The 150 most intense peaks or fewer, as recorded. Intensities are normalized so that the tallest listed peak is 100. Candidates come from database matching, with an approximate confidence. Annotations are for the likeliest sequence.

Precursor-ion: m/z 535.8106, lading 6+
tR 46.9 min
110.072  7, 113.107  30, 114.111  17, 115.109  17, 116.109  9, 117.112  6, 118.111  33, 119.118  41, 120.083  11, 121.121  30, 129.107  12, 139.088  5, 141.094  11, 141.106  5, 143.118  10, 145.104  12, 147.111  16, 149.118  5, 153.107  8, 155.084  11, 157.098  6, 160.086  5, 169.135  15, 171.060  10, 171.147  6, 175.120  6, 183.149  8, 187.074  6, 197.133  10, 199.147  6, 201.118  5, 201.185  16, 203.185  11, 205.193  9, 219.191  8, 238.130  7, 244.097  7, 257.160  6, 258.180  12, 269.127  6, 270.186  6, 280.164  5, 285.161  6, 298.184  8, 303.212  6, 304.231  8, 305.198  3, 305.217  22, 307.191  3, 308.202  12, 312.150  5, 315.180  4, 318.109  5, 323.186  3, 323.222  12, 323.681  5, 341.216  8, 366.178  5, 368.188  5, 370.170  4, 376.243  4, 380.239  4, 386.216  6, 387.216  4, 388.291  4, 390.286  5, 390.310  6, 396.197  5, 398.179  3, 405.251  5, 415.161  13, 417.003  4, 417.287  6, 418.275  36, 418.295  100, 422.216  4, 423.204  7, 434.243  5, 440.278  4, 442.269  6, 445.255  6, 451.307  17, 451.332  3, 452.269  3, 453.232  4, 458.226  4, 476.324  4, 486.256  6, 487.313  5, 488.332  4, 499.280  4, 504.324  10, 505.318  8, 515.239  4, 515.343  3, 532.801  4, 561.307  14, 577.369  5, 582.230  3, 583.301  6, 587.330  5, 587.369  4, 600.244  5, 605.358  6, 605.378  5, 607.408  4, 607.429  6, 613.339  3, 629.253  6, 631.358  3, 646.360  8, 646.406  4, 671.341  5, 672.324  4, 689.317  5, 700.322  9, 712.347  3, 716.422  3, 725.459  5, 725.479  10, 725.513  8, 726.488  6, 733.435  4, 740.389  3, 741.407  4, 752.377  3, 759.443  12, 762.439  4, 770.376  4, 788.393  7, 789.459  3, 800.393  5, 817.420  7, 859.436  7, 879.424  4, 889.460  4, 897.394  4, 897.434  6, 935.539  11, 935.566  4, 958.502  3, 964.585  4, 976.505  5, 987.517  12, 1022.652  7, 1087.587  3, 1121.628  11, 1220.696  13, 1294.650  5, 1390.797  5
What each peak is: y1 at 451.307, y2 at 607.429, y6 at 935.539, y7^2 at 532.801, y8 at 1121.628, y8^2 at 561.307, y9 at 1220.696, y10^2 at 646.360, y11 at 1390.797, b1 at 418.295, b2 at 515.343, b4 at 725.479, b7 at 1022.652, y4-NH3 at 762.439, internal GME at 318.109, internal PGME at 415.161, reporter at 113.107, reporter at 114.111, reporter at 115.109, reporter at 116.109, reporter at 117.112, reporter at 118.111, reporter at 119.118, reporter at 121.121, b4+i at 726.488
Suggested sequence: (itraq8)-LPPLPVTPGMEGAGVVVAVGEGVGDRK(itraq8)
Confidence: good, 90%
Molecular formula: C129[13C]14H241N37[15N]2O41S | Calculated mass: 3208.8103 Da | Matched intensity: 34% | Backbone bonds with an ion: 12 of 26 | Species: Mus musculus | Neutral mass: 3208.820 Da

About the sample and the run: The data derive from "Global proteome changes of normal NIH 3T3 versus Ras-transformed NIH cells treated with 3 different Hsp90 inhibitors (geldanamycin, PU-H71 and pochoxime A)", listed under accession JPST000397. Origin (species): Mus musculus. Protease for the digest: trypsin. Mass spectrometer used: TripleTOF 5600.